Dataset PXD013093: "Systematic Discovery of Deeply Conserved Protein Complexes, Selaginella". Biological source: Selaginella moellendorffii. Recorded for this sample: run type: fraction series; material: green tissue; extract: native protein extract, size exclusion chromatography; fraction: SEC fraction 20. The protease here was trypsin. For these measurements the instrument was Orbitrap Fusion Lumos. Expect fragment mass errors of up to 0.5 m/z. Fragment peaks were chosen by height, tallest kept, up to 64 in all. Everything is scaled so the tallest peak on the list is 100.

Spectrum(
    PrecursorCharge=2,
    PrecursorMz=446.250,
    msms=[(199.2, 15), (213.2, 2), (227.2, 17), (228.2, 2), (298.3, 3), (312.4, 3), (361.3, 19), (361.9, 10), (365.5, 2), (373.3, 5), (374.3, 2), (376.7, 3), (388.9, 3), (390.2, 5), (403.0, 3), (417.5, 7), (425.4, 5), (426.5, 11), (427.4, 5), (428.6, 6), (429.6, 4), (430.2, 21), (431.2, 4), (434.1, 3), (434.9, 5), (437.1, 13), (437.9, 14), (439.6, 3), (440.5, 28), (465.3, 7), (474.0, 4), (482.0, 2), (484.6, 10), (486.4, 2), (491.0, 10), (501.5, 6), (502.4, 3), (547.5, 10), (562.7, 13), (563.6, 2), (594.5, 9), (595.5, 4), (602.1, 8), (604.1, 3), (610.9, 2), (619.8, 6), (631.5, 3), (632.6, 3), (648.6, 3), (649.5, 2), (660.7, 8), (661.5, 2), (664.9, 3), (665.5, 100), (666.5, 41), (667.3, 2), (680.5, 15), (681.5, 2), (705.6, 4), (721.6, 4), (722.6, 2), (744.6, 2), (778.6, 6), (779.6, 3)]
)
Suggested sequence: LLAEGFNK
How sure: 98%
Other candidates: n/a
Formula: C41H66N10O12; Bonds covered: 6 of 7; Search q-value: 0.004; Observed mass: 890.485 Da
Peak labels:
- a2, 199.2
- b2, 227.2
- b3, 298.3
- y4, 465.3
- b5, 484.6
- y5, 594.5
- y5 M+1, 595.5
- b6, 631.5
- y6-NH3, 648.6
- y6, 665.5
- y6 M+1, 666.5
- y7, 778.6
- y7 M+1, 779.6